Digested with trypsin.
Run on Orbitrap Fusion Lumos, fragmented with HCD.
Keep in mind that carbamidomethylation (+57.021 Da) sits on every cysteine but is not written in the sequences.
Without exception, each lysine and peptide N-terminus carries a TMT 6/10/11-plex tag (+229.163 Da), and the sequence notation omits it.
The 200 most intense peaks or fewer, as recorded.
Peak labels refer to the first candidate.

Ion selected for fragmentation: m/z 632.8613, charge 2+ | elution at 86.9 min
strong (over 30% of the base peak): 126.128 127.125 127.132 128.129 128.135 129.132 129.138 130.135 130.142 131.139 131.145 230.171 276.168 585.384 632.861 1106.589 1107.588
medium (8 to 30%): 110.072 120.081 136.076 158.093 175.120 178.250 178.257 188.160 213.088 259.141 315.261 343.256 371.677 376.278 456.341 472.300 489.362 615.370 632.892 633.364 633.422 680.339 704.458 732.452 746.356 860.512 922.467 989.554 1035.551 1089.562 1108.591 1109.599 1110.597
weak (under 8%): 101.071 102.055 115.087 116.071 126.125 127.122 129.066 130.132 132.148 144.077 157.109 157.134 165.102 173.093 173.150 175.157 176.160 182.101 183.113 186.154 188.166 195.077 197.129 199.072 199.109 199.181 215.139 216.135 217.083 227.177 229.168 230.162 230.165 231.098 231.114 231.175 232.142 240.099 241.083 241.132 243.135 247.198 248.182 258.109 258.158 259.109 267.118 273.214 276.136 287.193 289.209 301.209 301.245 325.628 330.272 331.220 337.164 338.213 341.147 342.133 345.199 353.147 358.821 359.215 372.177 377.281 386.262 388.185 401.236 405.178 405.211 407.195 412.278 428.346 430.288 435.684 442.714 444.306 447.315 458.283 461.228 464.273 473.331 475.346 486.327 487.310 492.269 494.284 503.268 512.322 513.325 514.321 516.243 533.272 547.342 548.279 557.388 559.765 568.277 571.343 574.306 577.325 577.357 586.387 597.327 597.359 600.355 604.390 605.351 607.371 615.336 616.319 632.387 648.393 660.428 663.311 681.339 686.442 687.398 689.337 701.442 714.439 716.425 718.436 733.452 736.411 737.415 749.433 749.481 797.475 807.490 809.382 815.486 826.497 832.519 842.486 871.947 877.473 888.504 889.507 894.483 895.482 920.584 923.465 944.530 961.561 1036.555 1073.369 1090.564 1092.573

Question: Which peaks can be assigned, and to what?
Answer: cleaved tag 230.171, tag reporter 130.135, tag reporter 129.132, p^2+ 632.861, tag reporter 130.142, tag reporter 131.139, b(3) 585.384, tag reporter 129.138, tag reporter 131.145, tag reporter 126.128, tag reporter 127.132, tag reporter 128.129, y(2) 276.168, tag reporter 127.125, tag reporter 128.135, b(1) 343.256, y(1) 175.120, imm F 120.081, y(7) 922.467, b(4) 732.452, a(1) 315.261, b(5) 860.512, b(2) 456.341, b(6) 989.554, y(5) 680.339, y(1)-NH3 158.093, p^2+ 13C 633.364, y(2)-NH3 259.141, a(4) 704.458, y(6) 809.382, imm E 102.055, b(4)-H2O 714.439, a(3) 557.388, cleaved tag 13C 231.175, a(6) 961.561, int EFQ 405.178, b(3) 13C 586.387, a(5) 832.519, y(3) 405.211, y(5)-NH3 663.311, y(4)-NH3 516.243, y(4) 533.272, tag reporter 126.125, y(7) 13C 923.465, tag reporter 127.122, a(2) 428.346, imm Q 101.071, y(2)-H2O 258.158, y(3)-NH3 388.185, b(4) 13C 733.452, tag reporter 13C 132.148, tag reporter 130.132, y(5) 13C 681.339, y(1)-H2O 157.109

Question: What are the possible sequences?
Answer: LLEFQETR
Match confidence: 0.99